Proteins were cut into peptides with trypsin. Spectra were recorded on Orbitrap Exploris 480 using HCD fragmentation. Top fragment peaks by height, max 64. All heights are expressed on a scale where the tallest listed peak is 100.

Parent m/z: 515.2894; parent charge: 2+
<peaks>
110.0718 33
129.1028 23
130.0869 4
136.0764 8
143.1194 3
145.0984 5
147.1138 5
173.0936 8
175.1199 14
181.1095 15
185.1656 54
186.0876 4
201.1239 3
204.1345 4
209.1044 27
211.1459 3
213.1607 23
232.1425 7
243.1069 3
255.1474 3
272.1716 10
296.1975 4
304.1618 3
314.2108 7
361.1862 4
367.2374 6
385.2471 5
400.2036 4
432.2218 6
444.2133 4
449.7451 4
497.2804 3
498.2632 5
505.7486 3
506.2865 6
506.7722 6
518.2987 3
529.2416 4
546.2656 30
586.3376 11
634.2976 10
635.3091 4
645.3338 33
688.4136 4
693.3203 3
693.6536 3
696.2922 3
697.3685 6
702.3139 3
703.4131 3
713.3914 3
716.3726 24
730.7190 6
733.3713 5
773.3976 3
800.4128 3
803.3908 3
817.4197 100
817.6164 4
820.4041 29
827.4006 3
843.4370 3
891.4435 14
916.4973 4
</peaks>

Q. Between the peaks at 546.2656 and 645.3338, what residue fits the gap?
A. Delta = 99.0682; match: valine (V) (residue mass 99.0684).

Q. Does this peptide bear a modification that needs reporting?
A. None.

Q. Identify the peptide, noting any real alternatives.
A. LVTAVNAEGR, probability 0.99

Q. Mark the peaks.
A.
  145.0984 int TA-28
  173.0936 int TA
  175.1199 y1
  185.1656 a2
  186.0876 int NA
  201.1239 int VT
  213.1607 b2
  232.1425 y2
  296.1975 b3-18
  314.2108 b3
  361.1862 y3
  367.2374 b4-18
  385.2471 b4
  400.2036 y8-18(2+)
  432.2218 y4
  449.7451 y9-18(2+)
  506.2865 precursor-18(2+)
  506.7722 precursor-17(2+)
  529.2416 y5-17
  546.2656 y5
  645.3338 y6
  716.3726 y7
  817.4197 y8
  916.4973 y9

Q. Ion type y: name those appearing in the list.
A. y1, y2, y3, y4, y5, y6, y7, y8 and y9.